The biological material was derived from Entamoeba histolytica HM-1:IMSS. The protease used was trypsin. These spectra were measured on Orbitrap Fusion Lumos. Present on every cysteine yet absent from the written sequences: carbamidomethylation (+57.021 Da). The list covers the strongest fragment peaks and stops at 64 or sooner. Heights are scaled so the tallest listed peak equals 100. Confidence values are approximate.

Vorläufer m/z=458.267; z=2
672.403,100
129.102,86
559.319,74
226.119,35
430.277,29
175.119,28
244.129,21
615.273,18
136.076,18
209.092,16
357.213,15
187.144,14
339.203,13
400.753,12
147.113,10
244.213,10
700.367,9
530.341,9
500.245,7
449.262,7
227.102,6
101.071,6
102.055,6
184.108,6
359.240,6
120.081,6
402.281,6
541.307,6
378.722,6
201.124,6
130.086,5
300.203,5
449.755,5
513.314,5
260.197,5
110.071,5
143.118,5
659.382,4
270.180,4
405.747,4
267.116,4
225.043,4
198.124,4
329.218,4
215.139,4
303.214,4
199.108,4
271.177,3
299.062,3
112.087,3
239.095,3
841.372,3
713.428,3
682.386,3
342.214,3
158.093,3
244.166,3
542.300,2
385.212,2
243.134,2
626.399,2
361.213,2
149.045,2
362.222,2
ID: DKLEAALR (99%)
Modified residues: none
Formula: C39H70N12O13
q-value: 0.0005
Species: Entamoeba histolytica
Residues whose order the peaks leave open: A6-L7
Matched peaks:
ion	m/z
y6	672.403
y5	559.319
b2-H2O	226.119
y4	430.277
y1	175.119
b2	244.129
b3	357.213
b3-H2O	339.203
y7++	400.753
prec-H2O++	449.262
b2-NH3	227.102
E immonium	102.055
y3	359.240
y5-H2O	541.307
prec-NH3++	449.755
a3	329.218
int. LE-CO	215.139
y2-NH3	271.177
R-NH3 immonium	112.087
y3-NH3	342.214
y1-NH3	158.093
int. LE	243.134